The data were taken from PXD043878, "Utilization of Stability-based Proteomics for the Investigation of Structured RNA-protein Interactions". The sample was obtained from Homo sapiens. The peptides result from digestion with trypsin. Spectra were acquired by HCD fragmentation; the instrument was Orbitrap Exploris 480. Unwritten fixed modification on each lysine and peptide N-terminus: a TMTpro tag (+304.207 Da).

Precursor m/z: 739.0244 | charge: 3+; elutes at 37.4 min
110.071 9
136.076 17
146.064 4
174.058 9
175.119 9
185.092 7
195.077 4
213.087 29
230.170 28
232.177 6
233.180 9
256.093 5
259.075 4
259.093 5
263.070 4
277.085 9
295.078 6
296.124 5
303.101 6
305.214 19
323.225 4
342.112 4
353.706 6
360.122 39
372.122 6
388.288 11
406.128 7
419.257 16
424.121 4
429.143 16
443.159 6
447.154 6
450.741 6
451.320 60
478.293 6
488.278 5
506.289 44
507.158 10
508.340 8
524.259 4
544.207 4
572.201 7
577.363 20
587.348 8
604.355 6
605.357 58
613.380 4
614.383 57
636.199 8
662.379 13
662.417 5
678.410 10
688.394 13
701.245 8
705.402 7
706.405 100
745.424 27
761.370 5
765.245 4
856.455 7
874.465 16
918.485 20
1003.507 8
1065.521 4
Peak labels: 136.076 imm Y, 185.092 internal PD-CO, 213.087 internal PD, 259.075 internal M(ox)E-H2O, 259.093 internal EE, 263.070 internal DM(ox), 277.085 internal M(ox)E, 295.078 internal M(ox)M(ox), 305.214 tag ion, 360.122 internal PDM(ox), 406.128 internal M(ox)EE, 419.257 b1, 424.121 internal M(ox)M(ox)E, 451.320 y1, 478.293 a2, 488.278 b2-H2O, 506.289 b2, 507.158 internal PDM(ox)M(ox), 577.363 a3, 587.348 b3-H2O, 605.357 b3, 614.383 y2, 636.199 internal PDM(ox)M(ox)E, 678.410 a4, 688.394 b4-H2O, 706.405 b4, 745.424 y3, 765.245 internal PDM(ox)M(ox)EE, 856.455 y4-H2O, 874.465 y4, 918.485 b6, 1003.507 y5, 1065.521 b7
Peptide call: NSVTPDM(ox)M(ox)EEMYK, probability 0.99
Calculated mass: 2214.0504 Da; Error: +0.4 ppm; Matched intensity: 74%; Bond coverage: 11 of 12; From protein: Large ribosomal subunit protein uL18 (RPL5, P46777); Precursor neutral mass: 2214.051 Da